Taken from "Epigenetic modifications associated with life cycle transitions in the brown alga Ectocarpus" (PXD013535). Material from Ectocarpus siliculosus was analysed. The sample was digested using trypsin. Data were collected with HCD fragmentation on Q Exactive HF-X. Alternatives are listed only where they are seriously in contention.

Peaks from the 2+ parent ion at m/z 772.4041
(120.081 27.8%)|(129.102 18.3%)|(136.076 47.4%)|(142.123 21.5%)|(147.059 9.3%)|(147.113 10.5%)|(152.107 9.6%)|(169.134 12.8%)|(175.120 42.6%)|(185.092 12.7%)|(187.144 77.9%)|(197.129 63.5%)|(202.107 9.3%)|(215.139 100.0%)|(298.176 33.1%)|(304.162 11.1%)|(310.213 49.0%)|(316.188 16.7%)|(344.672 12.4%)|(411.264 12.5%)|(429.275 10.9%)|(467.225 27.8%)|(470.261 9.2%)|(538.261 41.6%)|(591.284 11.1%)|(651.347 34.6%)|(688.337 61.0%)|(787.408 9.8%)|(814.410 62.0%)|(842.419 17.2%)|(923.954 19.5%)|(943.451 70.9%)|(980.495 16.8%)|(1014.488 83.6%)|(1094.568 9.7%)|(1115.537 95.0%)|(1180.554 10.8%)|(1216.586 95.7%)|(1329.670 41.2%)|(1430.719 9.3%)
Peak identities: 175.120 (y1 +R), 304.162 (y2 +E), 467.225 (y3 +Y), 538.261 (y4 +A), 651.347 (y5 +L), 814.410 (y6 +Y), 943.451 (y7 +E), 1014.488 (y8 +A), 1115.537 (y9 +T), 1216.586 (y10 +T), 1329.670 (y11 +L), 1430.719 (y12 +T), 215.139 (b2 +LT), 429.275 (b4 +LT), 197.129 (b2-H2O), 310.213 (b3-H2O), 411.264 (b4-H2O), 187.144 (a2), 298.176 (int(TLT-H2O)), 316.188 (int(TLT)), 136.076 (immonium Y)
Candidates, best first:
1) LTLTTAEYLAYER (confidence 99%)
Mods: none
Calculated monoisotopic mass: 1542.7930 Da
Explained intensity: 77%
Cleavages seen: 12 of 12
Protein: Vacuolar proton pump subunit B (Esi_0111_0009, D8LCT6)
Position in protein: 247-259
Taxon: Ectocarpus siliculosus